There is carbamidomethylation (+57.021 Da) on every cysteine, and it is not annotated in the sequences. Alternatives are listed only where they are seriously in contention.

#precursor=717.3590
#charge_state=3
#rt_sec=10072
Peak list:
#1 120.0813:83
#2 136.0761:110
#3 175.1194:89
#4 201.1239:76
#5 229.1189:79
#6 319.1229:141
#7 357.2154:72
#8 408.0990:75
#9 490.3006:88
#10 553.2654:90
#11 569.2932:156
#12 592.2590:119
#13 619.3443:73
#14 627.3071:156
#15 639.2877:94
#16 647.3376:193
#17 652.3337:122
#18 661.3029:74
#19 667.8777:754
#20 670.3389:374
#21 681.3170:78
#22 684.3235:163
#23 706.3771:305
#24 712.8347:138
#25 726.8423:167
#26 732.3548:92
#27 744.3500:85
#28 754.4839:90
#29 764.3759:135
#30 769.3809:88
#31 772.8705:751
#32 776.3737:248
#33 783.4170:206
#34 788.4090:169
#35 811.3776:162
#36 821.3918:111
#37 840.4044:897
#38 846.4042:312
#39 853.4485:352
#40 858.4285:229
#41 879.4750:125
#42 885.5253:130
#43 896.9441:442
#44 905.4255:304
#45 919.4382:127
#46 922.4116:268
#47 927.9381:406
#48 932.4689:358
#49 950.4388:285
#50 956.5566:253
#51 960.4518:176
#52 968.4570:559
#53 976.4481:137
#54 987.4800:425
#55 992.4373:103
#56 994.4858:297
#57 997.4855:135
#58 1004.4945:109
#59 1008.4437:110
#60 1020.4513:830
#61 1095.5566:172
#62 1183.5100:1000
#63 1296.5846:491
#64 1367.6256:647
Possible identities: {"TPN(+0.98)GSIVIALYDEEKEQDK": "likely"}
Ion assignments:
m/z 136.0761: Y immonium
m/z 357.2154: internal-GSIV
m/z 553.2654: b6-H2O+
m/z 569.2932: internal-PN(+0.98)GSIV
m/z 592.2590: y9++
m/z 647.3376: y5+
m/z 652.3337: b7-H2O+
m/z 670.3389: b7+
m/z 684.3235: y11++
m/z 732.3548: y12-NH3++
m/z 776.3737: y6+
m/z 783.4170: b8+
m/z 905.4255: y7+
m/z 1020.4513: y8+
m/z 1183.5100: y9+
m/z 1296.5846: y10+
m/z 1367.6256: y11+

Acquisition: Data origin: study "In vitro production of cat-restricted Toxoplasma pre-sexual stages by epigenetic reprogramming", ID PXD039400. Organisms in this study: Homo sapiens and Toxoplasma gondii RH. Recorded for this sample: strain: RH AP2XII-1 mAID / AP2XI-2 mAID; material: infected human foreskin fibroblast cells; genotype: AP2XII-1 and AP2XI-2 conditional double knockdown (auxin-inducible degron); treatment: indole-3-acetic acid (AP2 depletion); time: 48 h; medium: DMEM with 10% fetal bovine serum. Protein cleavage by trypsin. Data were collected on Q Exactive HF.